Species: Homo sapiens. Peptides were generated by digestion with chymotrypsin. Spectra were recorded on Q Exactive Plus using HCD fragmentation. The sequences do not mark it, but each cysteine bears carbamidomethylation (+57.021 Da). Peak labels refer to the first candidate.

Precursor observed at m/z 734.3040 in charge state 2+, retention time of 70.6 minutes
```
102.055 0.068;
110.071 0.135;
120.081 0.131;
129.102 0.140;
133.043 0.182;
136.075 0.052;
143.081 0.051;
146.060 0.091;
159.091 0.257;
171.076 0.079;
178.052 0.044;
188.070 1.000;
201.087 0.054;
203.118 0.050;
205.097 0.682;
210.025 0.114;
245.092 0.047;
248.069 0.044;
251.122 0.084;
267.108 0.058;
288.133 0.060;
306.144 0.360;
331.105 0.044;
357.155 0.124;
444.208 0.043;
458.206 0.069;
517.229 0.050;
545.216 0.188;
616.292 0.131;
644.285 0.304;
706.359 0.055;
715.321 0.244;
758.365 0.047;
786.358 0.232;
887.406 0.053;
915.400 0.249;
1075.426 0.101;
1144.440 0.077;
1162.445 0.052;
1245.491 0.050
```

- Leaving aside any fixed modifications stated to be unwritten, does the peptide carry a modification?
  No modifications to list.

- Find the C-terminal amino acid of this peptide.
  W = tryptophan.

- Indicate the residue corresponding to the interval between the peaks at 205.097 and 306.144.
  Gap: 101.047 | Match: threonine (T) | Residue mass: 101.048

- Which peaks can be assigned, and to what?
  205.097 y1
306.144 y2
545.216 b4
644.285 b5
715.321 b6
786.358 b7
915.400 b8
458.206 b8(2+)
1075.426 b9
288.133 y2-H2O
1245.491 b11-H2O
251.122 a2
616.292 a5
758.365 a7
887.406 a8
143.081 int. AA
201.087 int. AE
248.069 int. CS
267.108 int. EH
102.055 imm. E
110.071 imm. H
120.081 imm. F
133.043 imm. C(cam)
159.091 imm. W

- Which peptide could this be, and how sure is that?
  * FMEHVAAECSTW (confidence 0.99)

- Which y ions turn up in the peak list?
  y1 and y2.